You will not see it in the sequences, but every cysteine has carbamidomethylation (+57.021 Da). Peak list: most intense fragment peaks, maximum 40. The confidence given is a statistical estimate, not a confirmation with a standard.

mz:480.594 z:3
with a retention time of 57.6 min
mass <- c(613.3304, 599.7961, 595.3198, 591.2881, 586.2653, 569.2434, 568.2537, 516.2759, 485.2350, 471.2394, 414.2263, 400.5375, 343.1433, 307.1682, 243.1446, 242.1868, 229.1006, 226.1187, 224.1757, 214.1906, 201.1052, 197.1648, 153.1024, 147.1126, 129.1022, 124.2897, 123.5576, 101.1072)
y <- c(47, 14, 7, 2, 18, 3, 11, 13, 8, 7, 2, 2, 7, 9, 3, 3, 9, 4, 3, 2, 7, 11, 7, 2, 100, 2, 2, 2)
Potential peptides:
#1 KIPMNKDPPTGNK: 0.90
Mods: none
Chemical formula: C62H106N18O19S
Theoretical neutral mass: 1438.7602 Da
Cleavages seen: 4 of 12
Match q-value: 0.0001
Source protein: Kinesin-like protein unc-104 (unc-104, P23678)
Protein positions: 1365-1377
Species: Caenorhabditis elegans
Observed mass: 1438.760 Da
Stretches of unproven order: K1-I2, P3-D7, P9-N12
Fragment assignments: 101.1072 (a1+), 129.1022 (y1-H2O+), 147.1126 (y1+), 214.1906 (a2+), 224.1757 (b2-H2O+), 242.1868 (b2+), 243.1446 (y2-H2O+), 307.1682 (y6++), 343.1433 (int PMN), 414.2263 (b7++), 471.2394 (int PMNK), 516.2759 (y5+), 586.2653 (int PMNKD), 591.2881 (y11-NH3++), 595.3198 (y6-H2O+), 599.7961 (y11++), 613.3304 (y6+)

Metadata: The sample derives from Caenorhabditis elegans. Conditions of this sample: material: whole animals, neuronal proteins labelled by TurboID; genotype: pkc-1(nj3) loss of function; pan-neuronal TurboID; time: young adult; extract: streptavidin-enriched proteins, total peptides. The proteins were cleaved with trypsin. Recorded with HCD fragmentation (instrument: Q Exactive HF).